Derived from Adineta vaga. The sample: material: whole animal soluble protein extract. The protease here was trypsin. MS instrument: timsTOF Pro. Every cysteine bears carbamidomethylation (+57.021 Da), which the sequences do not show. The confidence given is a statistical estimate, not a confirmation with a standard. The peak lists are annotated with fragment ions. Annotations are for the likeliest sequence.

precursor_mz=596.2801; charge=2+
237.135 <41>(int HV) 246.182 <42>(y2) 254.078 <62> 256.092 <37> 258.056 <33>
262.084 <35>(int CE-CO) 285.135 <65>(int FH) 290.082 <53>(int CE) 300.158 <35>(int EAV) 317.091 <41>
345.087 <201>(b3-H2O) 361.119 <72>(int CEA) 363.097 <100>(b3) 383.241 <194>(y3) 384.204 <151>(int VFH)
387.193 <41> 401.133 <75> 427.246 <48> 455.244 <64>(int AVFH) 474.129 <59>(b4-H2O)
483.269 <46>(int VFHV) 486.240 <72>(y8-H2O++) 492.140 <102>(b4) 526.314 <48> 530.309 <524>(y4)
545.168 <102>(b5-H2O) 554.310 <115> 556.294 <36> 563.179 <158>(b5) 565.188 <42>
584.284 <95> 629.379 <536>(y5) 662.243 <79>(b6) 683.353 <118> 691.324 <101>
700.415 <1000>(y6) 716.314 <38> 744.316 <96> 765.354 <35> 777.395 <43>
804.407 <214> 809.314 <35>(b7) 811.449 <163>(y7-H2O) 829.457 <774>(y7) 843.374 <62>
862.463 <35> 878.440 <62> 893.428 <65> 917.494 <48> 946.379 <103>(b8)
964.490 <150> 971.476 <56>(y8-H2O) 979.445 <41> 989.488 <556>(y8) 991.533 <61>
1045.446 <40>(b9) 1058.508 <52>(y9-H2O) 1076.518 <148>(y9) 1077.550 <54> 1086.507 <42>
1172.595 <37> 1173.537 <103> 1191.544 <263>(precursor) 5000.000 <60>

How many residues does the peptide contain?
Length: 10 residues.

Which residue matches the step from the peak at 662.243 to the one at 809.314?
The step is 147.071; phenylalanine (F) has residue mass 147.068 and matches it.

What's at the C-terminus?
Lysine [K].

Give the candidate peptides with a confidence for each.
  DSCEAVFHVK (prob. 99%)

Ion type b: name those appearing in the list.
b3, b4, b5, b6, b7, b8 and b9.

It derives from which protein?
non-specific serine/threonine protein kinase (EDS130_LOCUS4074, A0A813RT56, Adineta ricciae), residues 2823 to 2832 (shared; other genes: 2).